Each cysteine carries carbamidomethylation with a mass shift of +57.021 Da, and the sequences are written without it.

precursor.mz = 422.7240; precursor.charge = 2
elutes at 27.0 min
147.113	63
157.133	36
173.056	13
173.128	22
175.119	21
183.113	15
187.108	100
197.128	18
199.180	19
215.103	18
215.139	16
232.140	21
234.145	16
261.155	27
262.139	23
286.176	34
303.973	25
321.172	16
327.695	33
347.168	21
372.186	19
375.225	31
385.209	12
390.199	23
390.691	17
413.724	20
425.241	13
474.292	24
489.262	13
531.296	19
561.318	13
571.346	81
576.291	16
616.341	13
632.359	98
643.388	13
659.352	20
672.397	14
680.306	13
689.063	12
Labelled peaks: 147.113 y1 +K; 262.139 y2 +D; 375.225 y3 +L; 474.292 y4 +V; 571.346 y5 +P; 286.176 y5++; 672.397 y6 +T; 173.056 b2 +GD; 327.695 y6-H2O++; 385.209 y7-H2O++; 425.241 int. PVLD
Candidate: GDTPVLDK - 99%
Mods: none | Chemical formula: C36H61N9O14 | Theoretical neutral mass: 843.4338 Da | Precursor error: -0.4 ppm | Matched intensity: 33% | Source protein: C-Jun-amino-terminal kinase-interacting protein 3 (MAPK8IP3, M5FKI5) | Measured neutral mass: 843.433 Da

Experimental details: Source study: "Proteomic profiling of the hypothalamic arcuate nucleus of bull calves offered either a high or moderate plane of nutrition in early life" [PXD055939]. The sample was obtained from Bos taurus. The study asks how a high versus moderate plane of nutrition from 2 to 12 weeks of age affects the proteome of the hypothalamic arcuate nucleus in dairy bull calves, in the context of earlier reproductive development. Arcuate nucleus tissue was collected at 12 weeks of age from calves in both diet groups and analysed by label-free proteomics, alongside miRNA and mRNA sequencing. Recorded for this sample: material: hypothalamic arcuate nucleus. Peptides were generated by digestion with trypsin. How were the spectra acquired? On Q Exactive HF, using HCD.